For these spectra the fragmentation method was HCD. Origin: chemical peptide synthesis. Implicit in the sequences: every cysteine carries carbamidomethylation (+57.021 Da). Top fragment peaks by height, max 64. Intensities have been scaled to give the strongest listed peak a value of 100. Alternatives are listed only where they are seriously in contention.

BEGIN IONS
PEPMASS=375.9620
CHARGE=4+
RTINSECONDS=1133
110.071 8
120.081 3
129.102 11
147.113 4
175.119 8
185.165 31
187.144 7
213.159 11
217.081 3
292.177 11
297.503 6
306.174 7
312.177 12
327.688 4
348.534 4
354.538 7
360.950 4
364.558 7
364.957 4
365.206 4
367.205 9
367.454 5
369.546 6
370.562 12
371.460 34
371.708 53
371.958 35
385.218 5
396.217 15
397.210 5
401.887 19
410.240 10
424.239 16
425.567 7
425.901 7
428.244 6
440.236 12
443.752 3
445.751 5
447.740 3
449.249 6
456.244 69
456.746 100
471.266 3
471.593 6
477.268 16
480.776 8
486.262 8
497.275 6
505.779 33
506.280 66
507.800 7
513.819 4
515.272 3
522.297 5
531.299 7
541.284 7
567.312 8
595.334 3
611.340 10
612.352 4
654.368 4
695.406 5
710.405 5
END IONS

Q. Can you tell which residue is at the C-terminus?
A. R (arginine).

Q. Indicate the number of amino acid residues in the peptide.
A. It contains 12 residues.

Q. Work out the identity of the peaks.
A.
- 175.119: y_1 +R
- 312.177: y_2 +H
- 440.236: y_3 +Q
- 541.284: y_4 +T
- 654.368: y_5 +L
- 327.688: y_5++
- 396.217: y_6++ +H
- 445.751: y_7++ +V
- 297.503: y_7+++
- 428.244: y_10+++ +RVH
- 477.268: y_11+++ +F
- 611.340: b_5
- 306.174: b_5++
- 710.405: b_6 +V
- 424.239: b_7++ +H
- 480.776: b_8++ +L
- 531.299: b_9++ +T
- 354.538: b_9+++
- 595.334: b_10++ +Q
- 522.297: b_9-H2O++
- 371.460: p-H2O++++
- 371.708: p-NH3++++
- 110.071: imm(H)
- 120.081: imm(F)
- 371.958: p-NH3++++ 13C

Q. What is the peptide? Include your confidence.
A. AFRVHVHLTQHR
Probability correct: 99%

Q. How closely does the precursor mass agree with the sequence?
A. The computed m/z is 375.9628; the error is therefore -2.2 ppm.

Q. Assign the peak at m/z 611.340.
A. The peak at m/z 611.340 belongs to b_5, i.e. the first 5 residues (AFRVH), charge 1+.

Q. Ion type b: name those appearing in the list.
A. b5, b6, b7, b8, b9 and b10.